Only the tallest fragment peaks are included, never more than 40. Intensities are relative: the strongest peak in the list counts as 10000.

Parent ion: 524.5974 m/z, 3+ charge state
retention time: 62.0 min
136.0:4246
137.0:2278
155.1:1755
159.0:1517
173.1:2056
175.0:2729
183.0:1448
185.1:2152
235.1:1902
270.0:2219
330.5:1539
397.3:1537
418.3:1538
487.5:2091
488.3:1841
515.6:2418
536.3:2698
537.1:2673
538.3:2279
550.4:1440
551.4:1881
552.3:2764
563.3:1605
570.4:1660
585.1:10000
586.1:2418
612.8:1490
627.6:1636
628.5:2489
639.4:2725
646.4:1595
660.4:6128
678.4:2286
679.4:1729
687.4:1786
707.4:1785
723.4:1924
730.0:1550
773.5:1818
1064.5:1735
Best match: ISFC(cam)LDIHNMSVK(+8) (0.99)
Molecular formula: C62[13C]6H110N16[15N]2O20S2; Calculated monoisotopic mass: 1570.7727 Da; Precursor error: -1.5 ppm; Backbone bonds with an ion: 5 of 12; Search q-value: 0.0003; Observed mass: 1570.770 Da; Residues the ladder does not order: S2-F3, L5-I7, H8-V12
Assignments: 155.1 (y1), 173.1 (a2), 183.0 (b2-H2O), 612.8 (y10^2), 723.4 (y6), 730.0 (y12^2), 1064.5 (y9)

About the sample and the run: The biological material was derived from Homo sapiens. Conditions of this sample: strain: HEK293 Flp-In T-REx; material: whole cell lysate; medium: SILAC DMEM high glucose with 10% dialyzed FBS; time: 72 h after siRNA transfection; silac mix: TRABD siRNA versus non-targeting siRNA. Proteins were subjected to digestion with trypsin. Recorded with HCD fragmentation (instrument: Orbitrap Ascend). Expect fragment mass errors of up to 0.5 m/z.